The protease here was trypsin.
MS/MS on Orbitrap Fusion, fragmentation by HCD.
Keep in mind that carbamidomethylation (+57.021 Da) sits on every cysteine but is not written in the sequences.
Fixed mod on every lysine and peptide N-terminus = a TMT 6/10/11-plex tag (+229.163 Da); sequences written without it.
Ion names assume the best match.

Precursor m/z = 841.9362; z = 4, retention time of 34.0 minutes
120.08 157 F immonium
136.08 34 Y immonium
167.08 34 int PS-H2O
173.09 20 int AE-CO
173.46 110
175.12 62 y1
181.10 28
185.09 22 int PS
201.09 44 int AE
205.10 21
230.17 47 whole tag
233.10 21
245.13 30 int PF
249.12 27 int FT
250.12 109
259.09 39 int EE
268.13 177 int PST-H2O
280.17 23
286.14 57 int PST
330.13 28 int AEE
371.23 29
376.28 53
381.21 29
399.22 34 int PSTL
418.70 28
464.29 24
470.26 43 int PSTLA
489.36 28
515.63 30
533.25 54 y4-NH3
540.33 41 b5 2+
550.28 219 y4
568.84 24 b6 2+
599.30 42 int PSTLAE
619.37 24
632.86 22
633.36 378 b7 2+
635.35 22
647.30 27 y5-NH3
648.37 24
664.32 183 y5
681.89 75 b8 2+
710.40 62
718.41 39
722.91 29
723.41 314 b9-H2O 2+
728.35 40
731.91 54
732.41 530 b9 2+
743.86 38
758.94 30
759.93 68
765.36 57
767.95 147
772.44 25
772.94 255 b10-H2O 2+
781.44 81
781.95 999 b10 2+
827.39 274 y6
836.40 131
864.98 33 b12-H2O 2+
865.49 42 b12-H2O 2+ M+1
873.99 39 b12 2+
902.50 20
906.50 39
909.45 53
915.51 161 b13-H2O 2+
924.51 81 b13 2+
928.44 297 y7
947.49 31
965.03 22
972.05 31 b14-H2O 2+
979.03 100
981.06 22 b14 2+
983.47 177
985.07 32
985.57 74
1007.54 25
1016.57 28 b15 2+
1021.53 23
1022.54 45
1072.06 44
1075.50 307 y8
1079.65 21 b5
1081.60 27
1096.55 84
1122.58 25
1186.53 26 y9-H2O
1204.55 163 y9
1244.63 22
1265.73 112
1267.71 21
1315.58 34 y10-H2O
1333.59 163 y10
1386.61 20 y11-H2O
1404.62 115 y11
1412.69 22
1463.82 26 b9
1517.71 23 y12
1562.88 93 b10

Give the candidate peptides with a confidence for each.
- EKYSIGEPTVPSTLAEEFTYNPFMR	0.99

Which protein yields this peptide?
Hydroxyacylglutathione hydrolase, mitochondrial (HAGH, Q16775), residues 250 to 274.

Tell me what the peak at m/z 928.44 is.
The ion at m/z 928.44 is y7, corresponding to the last 7 residues (TYNPFMR), charge 1+.